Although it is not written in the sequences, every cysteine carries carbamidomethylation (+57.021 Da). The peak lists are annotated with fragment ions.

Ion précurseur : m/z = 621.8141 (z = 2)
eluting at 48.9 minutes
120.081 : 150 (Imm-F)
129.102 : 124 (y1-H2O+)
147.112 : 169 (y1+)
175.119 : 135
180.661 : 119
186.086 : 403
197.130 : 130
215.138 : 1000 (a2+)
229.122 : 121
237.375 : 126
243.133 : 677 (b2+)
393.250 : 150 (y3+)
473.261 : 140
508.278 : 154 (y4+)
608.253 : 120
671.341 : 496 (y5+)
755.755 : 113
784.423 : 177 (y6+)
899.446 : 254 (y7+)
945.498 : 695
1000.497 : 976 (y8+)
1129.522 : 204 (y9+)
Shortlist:
#1 LETDLYDFVK	confident
PTMs: none | Formula: C58H87N11O19 | Calculated mass: 1241.6180 Da | Error: -3.5 ppm | Source protein: peptidylprolyl isomerase (cyn-15, Q9U1Q3)

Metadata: The sample was sourced from Caenorhabditis elegans. Sample details: material: embryos; treatment: heat stress (26 °C); extract: GFP-Trap immunoprecipitation. The sample was digested using trypsin. Fragmentation: HCD; instrument: Orbitrap Exploris 480.